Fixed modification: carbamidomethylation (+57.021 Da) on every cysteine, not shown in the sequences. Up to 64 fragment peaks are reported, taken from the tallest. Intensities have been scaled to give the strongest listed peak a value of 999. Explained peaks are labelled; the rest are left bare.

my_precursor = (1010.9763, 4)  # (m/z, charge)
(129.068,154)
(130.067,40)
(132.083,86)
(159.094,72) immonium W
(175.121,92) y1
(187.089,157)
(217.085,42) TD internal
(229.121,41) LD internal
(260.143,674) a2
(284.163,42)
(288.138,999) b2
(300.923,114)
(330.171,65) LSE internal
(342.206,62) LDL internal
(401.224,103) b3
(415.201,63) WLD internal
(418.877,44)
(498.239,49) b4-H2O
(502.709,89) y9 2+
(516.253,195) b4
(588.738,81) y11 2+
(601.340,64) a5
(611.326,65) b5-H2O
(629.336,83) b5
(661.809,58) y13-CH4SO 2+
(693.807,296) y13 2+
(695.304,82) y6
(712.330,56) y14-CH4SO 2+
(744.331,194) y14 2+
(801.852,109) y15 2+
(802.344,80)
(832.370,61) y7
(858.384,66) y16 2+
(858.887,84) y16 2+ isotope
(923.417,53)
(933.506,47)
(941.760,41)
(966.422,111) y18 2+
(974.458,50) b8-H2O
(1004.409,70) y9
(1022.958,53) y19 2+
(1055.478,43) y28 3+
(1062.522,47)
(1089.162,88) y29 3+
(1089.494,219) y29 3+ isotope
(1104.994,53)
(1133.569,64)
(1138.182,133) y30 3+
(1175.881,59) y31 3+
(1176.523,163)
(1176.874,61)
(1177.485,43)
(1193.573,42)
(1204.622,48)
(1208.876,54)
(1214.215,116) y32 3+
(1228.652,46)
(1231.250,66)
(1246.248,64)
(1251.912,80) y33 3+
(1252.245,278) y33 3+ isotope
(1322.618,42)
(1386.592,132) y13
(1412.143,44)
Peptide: TWLDLFTDEVNQNKEYLSELDTPIGDGDHGMNM[Oxidation]AR [45%]; alternatively TWLDLFTDEVNQNKEYLSELDTPIGDGDHGM[Oxidation]NMAR [45%]
Protein: phosphoenolpyruvate--glycerone phosphotransferase (dhaL, A0A2R8A430)
Residues: 8-42
Measured neutral mass: 4039.876 Da

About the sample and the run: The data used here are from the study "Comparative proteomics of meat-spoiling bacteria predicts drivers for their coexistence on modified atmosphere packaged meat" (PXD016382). Conditions of this sample: material: bacterial cells; medium: meat simulation medium; time: exponential growth phase. Cleavage enzyme: trypsin. Instrument used: Q Exactive HF-X. Fragmentation used: HCD.